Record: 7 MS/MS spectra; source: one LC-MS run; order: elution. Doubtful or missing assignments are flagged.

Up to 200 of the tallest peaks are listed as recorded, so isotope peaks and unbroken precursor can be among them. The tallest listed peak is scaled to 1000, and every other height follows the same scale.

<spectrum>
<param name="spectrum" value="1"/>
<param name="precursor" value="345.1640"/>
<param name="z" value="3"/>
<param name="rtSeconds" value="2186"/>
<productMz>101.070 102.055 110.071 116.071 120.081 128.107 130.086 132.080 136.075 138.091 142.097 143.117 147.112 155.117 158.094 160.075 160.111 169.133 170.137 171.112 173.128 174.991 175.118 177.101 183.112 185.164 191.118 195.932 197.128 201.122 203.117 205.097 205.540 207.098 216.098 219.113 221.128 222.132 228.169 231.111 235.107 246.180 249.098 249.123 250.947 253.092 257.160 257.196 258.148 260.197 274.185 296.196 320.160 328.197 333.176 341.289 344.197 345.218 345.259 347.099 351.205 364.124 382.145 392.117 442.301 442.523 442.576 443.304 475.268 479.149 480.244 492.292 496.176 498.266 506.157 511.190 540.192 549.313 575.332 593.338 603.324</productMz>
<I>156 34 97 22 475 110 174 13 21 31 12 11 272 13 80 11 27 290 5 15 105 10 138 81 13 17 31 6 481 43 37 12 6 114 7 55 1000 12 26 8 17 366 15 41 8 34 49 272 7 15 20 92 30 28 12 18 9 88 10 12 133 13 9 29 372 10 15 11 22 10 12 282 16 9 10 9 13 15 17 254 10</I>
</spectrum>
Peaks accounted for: none
Match: no reliable match

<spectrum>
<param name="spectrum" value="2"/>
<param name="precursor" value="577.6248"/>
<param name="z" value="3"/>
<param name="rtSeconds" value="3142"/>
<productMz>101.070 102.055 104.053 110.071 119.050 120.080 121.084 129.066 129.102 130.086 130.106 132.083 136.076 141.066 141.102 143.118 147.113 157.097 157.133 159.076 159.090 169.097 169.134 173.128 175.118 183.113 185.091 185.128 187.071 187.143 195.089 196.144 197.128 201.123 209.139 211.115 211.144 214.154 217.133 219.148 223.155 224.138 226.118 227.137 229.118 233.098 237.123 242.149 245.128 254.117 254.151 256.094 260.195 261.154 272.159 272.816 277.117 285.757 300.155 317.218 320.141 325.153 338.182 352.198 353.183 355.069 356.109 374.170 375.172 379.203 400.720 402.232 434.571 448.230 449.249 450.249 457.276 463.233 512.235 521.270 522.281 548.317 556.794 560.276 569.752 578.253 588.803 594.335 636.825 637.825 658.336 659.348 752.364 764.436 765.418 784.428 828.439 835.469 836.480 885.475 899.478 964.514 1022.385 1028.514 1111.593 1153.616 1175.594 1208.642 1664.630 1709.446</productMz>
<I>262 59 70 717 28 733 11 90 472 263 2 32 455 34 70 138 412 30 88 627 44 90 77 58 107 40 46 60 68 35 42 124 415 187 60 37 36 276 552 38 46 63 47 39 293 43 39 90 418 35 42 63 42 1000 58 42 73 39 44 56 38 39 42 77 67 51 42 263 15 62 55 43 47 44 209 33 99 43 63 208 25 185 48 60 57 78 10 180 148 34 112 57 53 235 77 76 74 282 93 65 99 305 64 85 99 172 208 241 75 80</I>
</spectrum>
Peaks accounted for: none
Match: not identified
A peptide near this m/z would explain some peaks: SALDAPFEAGLHGM(+15.99)GIK/3 at m/z 577.29, with y1 147.113 | b2 159.076 | y2 260.195 | b3 272.159 | y3 317.218 | y6 658.336 | y8 828.439 | y9 899.478 | y10 1028.514 | y11 1175.594

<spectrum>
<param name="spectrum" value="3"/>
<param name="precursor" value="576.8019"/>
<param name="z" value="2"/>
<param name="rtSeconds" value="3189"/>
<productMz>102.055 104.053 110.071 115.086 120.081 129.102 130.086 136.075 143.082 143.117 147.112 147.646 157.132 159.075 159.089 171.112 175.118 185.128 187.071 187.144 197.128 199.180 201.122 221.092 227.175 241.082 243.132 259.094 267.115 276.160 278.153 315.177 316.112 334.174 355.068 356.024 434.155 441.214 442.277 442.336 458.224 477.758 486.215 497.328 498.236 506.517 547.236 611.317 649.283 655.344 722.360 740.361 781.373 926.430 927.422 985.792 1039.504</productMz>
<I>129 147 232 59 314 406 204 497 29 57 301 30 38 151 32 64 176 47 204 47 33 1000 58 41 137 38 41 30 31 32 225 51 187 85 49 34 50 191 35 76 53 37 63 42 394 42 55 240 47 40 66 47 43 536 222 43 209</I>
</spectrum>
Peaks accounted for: none
Match: none found

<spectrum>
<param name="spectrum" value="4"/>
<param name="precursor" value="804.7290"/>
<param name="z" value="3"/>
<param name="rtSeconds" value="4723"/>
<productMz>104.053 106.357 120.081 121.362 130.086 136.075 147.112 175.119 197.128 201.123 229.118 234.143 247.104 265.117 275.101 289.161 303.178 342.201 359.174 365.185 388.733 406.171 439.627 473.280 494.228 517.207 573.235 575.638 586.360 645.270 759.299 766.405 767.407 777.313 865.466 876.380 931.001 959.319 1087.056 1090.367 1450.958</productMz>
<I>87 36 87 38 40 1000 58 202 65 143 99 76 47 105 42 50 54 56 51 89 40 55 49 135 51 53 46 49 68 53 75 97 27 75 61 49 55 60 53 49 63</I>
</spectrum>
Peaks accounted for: y1 175.119 | y2 303.178 | y4 473.280 | y5 586.360 | b2 229.118 | b3 342.201 | a2 201.123 | internal-INM 359.174 | Imm-M 104.053 | Imm-Y 136.075
Match: EVINMLLAEYNYEEDIAVQR (0.75)

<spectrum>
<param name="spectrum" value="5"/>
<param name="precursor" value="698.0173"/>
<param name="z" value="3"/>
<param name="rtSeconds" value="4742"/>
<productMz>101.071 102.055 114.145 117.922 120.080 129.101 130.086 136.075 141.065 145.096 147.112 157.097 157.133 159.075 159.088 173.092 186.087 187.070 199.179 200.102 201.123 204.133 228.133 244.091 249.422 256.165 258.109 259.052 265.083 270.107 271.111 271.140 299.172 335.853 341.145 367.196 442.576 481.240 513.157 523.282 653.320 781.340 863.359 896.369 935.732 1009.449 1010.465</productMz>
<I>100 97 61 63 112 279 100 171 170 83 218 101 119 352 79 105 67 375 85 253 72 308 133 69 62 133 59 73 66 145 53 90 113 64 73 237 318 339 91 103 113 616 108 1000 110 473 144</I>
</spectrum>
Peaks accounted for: none
Match: none found

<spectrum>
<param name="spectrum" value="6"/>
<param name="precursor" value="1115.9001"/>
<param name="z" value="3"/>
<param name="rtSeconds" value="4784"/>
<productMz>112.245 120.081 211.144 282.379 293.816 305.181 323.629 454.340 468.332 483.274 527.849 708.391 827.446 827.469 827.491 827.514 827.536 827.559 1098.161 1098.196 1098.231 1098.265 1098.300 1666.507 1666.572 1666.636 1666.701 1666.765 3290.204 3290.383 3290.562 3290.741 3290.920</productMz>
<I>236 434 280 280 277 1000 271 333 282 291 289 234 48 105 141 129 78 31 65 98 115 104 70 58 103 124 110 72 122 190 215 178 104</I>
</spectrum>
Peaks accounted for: none
Match: no reliable match

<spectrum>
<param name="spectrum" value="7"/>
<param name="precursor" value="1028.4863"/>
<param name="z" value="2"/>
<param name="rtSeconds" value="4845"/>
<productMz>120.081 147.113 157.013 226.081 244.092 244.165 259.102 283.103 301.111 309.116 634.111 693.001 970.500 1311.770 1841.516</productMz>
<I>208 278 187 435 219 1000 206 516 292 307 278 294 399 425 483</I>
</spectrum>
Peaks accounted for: y1 147.113 | y2 244.165 | y8 970.500 | b2 244.092 | b3 301.111 | b2-H2O 226.081 | b3-H2O 283.103 | internal-GNS 259.102 | Imm-F 120.081
Match: ENGAGNSIEDVLTYAMFPK (0.90)
Modifications: none | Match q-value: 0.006

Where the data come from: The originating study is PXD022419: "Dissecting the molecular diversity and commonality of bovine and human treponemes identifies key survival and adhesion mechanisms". Conditions of this sample: material: cell pellet. The sample was digested using trypsin. Analysis was carried out on Q Exactive.